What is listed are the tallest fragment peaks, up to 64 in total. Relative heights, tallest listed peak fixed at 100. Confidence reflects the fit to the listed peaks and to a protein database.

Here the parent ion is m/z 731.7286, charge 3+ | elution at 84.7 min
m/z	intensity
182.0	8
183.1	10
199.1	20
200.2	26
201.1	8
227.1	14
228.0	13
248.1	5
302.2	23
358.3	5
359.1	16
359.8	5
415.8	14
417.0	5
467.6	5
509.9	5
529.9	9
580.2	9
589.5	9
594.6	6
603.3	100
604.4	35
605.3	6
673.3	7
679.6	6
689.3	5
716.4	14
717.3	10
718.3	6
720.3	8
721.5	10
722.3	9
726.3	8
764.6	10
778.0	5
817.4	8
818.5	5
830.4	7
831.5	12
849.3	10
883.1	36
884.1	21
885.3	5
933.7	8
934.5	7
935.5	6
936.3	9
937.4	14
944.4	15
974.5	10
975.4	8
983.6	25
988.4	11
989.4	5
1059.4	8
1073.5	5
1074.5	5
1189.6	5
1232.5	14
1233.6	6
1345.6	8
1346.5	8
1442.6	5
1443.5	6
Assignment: QVEGAIHLIDEGNTIPFIAR - 0.90
Theoretical neutral mass: 2192.1590 Da | Precursor mass error: +2.3 ppm | Intensity explained: 47% | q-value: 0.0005 | Protein's organism: Filifactor alocis | Residues whose order the peaks leave open: Q1-V2, E3-L8, D10-E11, G12-N13, P16-F17, I18-R20
Assignments: [(359.1, "y(3)"), (302.2, "y(5)^2+"), (716.4, "y(6)"), (817.4, "y(7)"), (988.4, "y(9)"), (1232.5, "y(11)"), (1345.6, "y(12)"), (673.3, "y(12)^2+"), (983.6, "y(18)^2+"), (580.2, "b(6)-H2O"), (830.4, "b(8)-H2O"), (831.5, "b(8)-NH3"), (944.4, "b(9)-NH3"), (1059.4, "b(10)-NH3"), (529.9, "b(10)-H2O^2+"), (200.2, "a(2)"), (603.3, "y(5) or b(11)^2+"), (974.5, "b(18)^2+ or y(18)-H2O^2+"), (818.5, "y(7) 13C"), (989.4, "y(9) 13C"), (1233.6, "y(11) 13C"), (1346.5, "y(12) 13C")]

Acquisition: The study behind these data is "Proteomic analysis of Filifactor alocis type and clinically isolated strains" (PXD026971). Origin (species): Filifactor alocis. Sample details: material: cells; medium: fastidious anaerobe agar; time: 3 days; extract: tryptic digest (PreOmics iST). The protein sample was treated with trypsin for digestion. Mass spectrometer Orbitrap Fusion, fragmentation HCD. The fragment scans are low resolution (about ±0.5 m/z).